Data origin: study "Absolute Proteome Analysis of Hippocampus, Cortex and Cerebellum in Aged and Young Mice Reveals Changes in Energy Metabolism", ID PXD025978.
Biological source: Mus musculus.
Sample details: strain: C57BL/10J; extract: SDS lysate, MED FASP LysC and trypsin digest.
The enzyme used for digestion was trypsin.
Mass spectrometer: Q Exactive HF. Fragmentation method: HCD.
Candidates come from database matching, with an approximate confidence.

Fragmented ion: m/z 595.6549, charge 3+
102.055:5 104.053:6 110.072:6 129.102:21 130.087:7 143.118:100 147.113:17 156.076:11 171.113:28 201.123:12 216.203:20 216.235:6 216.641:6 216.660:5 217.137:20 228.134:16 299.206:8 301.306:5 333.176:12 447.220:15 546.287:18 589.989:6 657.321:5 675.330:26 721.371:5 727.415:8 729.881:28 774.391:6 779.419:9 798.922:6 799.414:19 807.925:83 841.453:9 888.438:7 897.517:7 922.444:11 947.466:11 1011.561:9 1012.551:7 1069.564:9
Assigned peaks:
143.118,a2
807.925,y15^2
729.881,y13^2
171.113,b2
675.330,y6
129.102,y1-H2O
799.414,y15-NH3^2
546.287,y5
147.113,y1
228.134,b3
447.220,y4
333.176,y3
1011.561,b10
779.419,y14^2
130.087,y1-NH3
897.517,b9
888.438,y8
774.391,y7
798.922,y15-H2O^2
721.371,y13-NH3^2
657.321,y6-H2O
102.055,immonium E
First choice: GLGVARTLENVEVNGEK - 99%
Modified residues: none | Molecular formula: C75H129N23O27 | Precursor error: +0.0 ppm | Intensity explained: 73% | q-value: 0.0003 | Species: Mus musculus | Measured neutral mass: 1783.943 Da | Order not shown by the fragments: G1-L2, A5-E9, G15-E16